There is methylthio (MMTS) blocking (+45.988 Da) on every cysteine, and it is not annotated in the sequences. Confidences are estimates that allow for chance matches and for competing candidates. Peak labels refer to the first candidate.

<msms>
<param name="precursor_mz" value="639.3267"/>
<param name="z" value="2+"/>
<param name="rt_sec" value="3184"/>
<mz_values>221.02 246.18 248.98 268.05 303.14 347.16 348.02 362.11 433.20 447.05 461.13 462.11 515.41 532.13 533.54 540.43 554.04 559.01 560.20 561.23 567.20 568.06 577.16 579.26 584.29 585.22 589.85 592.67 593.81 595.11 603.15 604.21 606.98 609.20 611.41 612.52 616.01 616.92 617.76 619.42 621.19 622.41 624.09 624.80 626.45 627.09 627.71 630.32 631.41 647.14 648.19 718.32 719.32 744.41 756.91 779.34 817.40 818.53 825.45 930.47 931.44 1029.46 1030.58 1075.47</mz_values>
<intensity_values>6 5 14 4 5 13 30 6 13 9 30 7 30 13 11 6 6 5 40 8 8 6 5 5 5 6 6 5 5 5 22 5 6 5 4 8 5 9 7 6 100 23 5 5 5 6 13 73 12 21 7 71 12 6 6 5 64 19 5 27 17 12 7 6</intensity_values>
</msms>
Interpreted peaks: 246.18 (y2 +VK) | 347.16 (y3 +T) | 647.14 (y6 +NDA) | 718.32 (y7 +A) | 817.40 (y8 +V) | 930.47 (y9 +I) | 1029.46 (y10 +V) | 515.41 (y10(2+)) | 589.85 (y11(2+) +C) | 248.98 (b2 +VC) | 348.02 (b3 +V) | 461.13 (b4 +I) | 560.20 (b5 +V) | 221.02 (a2) | 433.20 (a4) | 630.32 (p-H2O(2+)) | 462.11 (b4 iso1) | 561.23 (b5 iso1) | 648.19 (y6 iso1) | 719.32 (y7 iso1) | 818.53 (y8 iso1) | 1030.58 (y10 iso1)
Possible sequences:
  VCVIVANDATVK (good)
Molecular formula: C54H96N14O17S2 | Theoretical neutral mass: 1276.6519 Da | Precursor mass error: -10.2 ppm | Explained intensity: 56% | Cleavages seen: 8 of 11 | Neutral mass: 1276.639 Da

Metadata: Species in the dataset: Caenorhabditis elegans and Homo sapiens. Protease: trypsin. The fragments were produced by CID. Low-resolution MS/MS; allow 0.5 m/z on fragment masses.